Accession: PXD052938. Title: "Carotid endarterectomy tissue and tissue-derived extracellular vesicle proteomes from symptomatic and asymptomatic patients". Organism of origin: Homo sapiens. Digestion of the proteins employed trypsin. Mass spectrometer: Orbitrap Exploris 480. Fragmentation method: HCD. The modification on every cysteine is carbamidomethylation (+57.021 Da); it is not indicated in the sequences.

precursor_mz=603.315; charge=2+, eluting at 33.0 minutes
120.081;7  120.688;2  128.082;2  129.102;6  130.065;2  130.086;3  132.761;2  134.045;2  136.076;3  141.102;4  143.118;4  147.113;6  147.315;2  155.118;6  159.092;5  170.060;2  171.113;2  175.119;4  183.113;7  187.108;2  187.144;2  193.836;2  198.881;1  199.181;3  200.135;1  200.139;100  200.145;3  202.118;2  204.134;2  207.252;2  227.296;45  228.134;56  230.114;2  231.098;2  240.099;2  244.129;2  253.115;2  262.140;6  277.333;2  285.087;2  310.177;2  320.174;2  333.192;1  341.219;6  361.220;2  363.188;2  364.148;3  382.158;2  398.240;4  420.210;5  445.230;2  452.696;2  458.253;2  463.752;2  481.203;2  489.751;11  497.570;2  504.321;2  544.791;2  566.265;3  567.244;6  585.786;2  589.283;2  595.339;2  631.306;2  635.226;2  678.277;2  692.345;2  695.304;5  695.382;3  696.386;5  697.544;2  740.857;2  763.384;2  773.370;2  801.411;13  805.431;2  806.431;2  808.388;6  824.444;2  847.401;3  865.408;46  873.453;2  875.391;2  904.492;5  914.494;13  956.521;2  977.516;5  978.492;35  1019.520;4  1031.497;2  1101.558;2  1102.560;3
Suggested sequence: NIIGLQM[Oxidation]GTN[Deamidated]K
How sure: 99%
Also possible: none found
Elemental formula: C50H88N14O18S
From protein: Calponin-1 (CNN1, P51911)
Location: 162-172
Precursor neutral mass: 1204.615 Da
Peak annotations: {"129.102": "y1-H2O", "130.086": "y1-NH3", "143.118": "int(IG-CO)", "147.113": "y1", "171.113": "int(IG)", "200.139": "a2", "228.134": "b2", "244.129": "y2-H2O", "262.140": "y2", "341.219": "b3", "363.188": "y3", "398.240": "b4", "420.210": "y4", "489.751": "y9(2+)", "567.244": "y5", "631.306": "y6-CH4SO", "678.277": "y6-NH3", "695.304": "y6", "801.411": "y8-CH4SO", "808.388": "y7", "847.401": "y8-H2O", "865.408": "y8", "914.494": "y9-CH4SO", "978.492": "y9"}